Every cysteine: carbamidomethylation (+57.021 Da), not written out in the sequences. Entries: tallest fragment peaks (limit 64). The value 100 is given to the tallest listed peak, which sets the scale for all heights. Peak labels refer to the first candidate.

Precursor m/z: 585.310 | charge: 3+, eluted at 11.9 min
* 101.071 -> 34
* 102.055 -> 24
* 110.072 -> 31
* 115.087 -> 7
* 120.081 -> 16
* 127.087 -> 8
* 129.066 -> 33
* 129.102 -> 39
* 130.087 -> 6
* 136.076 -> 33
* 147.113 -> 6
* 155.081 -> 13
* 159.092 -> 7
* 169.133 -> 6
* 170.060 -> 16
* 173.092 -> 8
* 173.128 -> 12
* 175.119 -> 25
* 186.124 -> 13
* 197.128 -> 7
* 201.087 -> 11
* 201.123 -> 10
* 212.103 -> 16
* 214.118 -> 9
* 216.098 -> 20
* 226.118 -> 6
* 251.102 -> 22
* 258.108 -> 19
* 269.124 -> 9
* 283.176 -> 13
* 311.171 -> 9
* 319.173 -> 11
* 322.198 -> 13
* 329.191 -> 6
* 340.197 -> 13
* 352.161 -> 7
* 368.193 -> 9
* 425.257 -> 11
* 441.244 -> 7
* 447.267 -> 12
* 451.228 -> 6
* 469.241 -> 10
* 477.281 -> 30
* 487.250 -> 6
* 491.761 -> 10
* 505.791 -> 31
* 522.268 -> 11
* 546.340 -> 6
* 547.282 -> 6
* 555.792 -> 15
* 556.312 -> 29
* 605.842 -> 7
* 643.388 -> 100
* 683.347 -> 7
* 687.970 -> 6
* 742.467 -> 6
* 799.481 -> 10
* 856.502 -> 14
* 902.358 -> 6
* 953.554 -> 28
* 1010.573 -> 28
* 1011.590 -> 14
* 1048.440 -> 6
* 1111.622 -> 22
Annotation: 175.119 is y1 +R, 319.173 is y3 +GS, 447.267 is y4 +K, 546.340 is y5 +V, 643.388 is y6 +P, 322.198 is y6++, 799.481 is y8 +GV, 856.502 is y9 +G, 953.554 is y10 +P, 477.281 is y10++, 1010.573 is y11 +G, 505.791 is y11++, 1111.622 is y12 +T, 556.312 is y12++, 129.066 is b2 +GA, 258.108 is b3 +E, 101.071 is a2, 127.087 is int. GP-CO, 155.081 is int. GP, 169.133 is int. VP-CO, 173.092 is int. AT, 173.128 is int. VT-CO, 186.124 is int. KG, 197.128 is int. VP, 201.087 is int. AE, 201.123 is int. VT, 212.103 is int. GPG, 214.118 is int. NV, 216.098 is int. TN, 269.124 is int. GPGG, 311.171 is int. PGGV, 102.055 is imm(E)
Assignment: GAEATNVTGPGGVPVKGSR (99%)
Modified residues: none; Calculated monoisotopic mass: 1752.9119 Da; Intensity explained: 62%; Backbone bonds with an ion: 12 of 18; Source protein: Y-box-binding protein 2 (YBX2, Q9Y2T7); Order taken from the database: G1-A2, A4-V7, G12-V13, G17-S18

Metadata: The sample under study is from Homo sapiens. Sample conditions: strain: ZR-75-1; material: cultured breast cancer cells; health: breast carcinoma cell line; method: label-free LC-MS/MS, Q Exactive. Proteolysis was carried out with trypsin. Spectra were acquired by HCD fragmentation.